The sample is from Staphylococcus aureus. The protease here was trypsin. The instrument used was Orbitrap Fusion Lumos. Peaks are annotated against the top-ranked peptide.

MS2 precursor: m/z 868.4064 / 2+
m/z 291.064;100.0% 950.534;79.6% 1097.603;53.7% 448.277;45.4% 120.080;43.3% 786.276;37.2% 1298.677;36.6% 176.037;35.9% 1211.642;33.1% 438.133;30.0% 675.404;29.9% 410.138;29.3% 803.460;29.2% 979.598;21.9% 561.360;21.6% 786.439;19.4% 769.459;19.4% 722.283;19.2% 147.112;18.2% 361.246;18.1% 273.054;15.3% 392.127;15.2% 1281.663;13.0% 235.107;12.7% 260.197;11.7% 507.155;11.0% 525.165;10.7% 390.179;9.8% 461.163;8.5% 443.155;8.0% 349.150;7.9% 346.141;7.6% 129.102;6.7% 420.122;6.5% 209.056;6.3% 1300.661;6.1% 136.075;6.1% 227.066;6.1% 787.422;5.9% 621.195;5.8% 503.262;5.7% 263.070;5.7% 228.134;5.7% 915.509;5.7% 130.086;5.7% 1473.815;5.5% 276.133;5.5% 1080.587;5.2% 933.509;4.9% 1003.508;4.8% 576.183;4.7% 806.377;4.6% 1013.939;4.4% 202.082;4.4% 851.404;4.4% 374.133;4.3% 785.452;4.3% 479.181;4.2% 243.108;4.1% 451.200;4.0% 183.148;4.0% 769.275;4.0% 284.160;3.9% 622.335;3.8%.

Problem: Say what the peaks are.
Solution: 120.080: imm(F); 129.102: y1-H2O; 130.086: y1-NH3; 147.112: y1; 176.037: b1; 202.082: internal SN; 227.066: b2-CH4SO; 228.134: internal NL; 235.107: internal FS; 243.108: internal QN; 260.197: y2; 263.070: a2; 273.054: b2-H2O; 276.133: internal FQ; 291.064: b2; 349.150: internal FSN; 361.246: y3; 374.133: b3-CH4SO; 390.179: internal FQN; 410.138: a3; 420.122: b3-H2O; 438.133: b3; 448.277: y4; 503.262: internal FQNL; 507.155: b4-H2O; 525.165: b4; 561.360: y5; 621.195: b5-H2O; 675.404: y6; 722.283: b6-CH4SO; 785.452: y7-H2O; 786.276: b6; 786.439: y7-NH3; 803.460: y7; 933.509: y8-NH3; 950.534: y8; 1097.603: y9; 1211.642: y10; 1298.677: y11

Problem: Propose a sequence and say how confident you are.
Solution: (+27.99)-M(+15.99)DFSNFFQNLSTLK
How sure: strong